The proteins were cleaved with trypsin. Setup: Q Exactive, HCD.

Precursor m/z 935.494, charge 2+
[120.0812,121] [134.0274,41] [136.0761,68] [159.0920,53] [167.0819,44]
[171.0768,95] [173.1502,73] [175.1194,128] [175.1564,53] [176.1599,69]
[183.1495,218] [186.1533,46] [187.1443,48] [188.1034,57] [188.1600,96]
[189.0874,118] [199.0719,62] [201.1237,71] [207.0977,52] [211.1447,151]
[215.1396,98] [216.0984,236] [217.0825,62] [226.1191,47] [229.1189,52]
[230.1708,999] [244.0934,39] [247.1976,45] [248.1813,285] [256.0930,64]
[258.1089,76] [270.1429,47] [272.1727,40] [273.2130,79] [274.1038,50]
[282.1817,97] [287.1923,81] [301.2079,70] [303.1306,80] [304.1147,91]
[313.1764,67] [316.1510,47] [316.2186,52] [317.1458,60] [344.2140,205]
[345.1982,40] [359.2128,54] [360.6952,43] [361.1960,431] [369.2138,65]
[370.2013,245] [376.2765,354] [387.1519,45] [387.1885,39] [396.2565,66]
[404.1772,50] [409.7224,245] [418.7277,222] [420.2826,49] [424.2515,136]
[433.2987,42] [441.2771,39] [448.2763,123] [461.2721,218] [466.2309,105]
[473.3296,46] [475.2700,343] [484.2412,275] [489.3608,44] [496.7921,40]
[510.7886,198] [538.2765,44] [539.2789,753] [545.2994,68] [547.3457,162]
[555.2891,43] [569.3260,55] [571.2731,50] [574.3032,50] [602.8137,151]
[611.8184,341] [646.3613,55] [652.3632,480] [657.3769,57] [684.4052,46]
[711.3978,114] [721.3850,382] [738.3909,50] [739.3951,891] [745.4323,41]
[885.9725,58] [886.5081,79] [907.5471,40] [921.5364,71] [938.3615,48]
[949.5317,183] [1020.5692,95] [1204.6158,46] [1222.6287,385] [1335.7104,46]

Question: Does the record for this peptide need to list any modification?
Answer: Yes. The peptide carries the following: a TMT 6/10/11-plex tag on the N-terminus.

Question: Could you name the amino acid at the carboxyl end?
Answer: Serine (S).

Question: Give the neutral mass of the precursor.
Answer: 1868.973 Da [(m/z − 1.00728) × 2].

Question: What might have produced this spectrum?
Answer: (tmt)-GHDLSPLASDILTNTS
Certainty: 0.99
Also possible: none found

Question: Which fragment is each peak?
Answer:
* 189.09 = y2-H2O+
* 207.10 = y2+
* 230.17 = cleaved tag
* 256.09 = internal ASD-H2O
* 274.10 = internal ASD
* 282.18 = internal PLA
* 287.19 = b1+
* 303.13 = y3-H2O+
* 304.11 = y3-NH3+
* 316.15 = internal DLS
* 317.15 = internal TNT
* 369.21 = internal SPLA
* 387.19 = internal LASD
* 396.26 = a2+
* 404.18 = y4-H2O+
* 424.25 = b2+
* 484.24 = internal PLASD
* 510.79 = b8++
* 539.28 = b3+
* 545.30 = b9-H2O++
* 602.81 = b10-H2O++
* 611.82 = b10++
* 652.36 = b4+
* 711.40 = a5+
* 721.39 = b5-H2O+
* 739.40 = b5+
* 921.54 = a7+
* 949.53 = b7+
* 1020.57 = b8+
* 1204.62 = b10-H2O+
* 1222.63 = b10+
* 1335.71 = b11+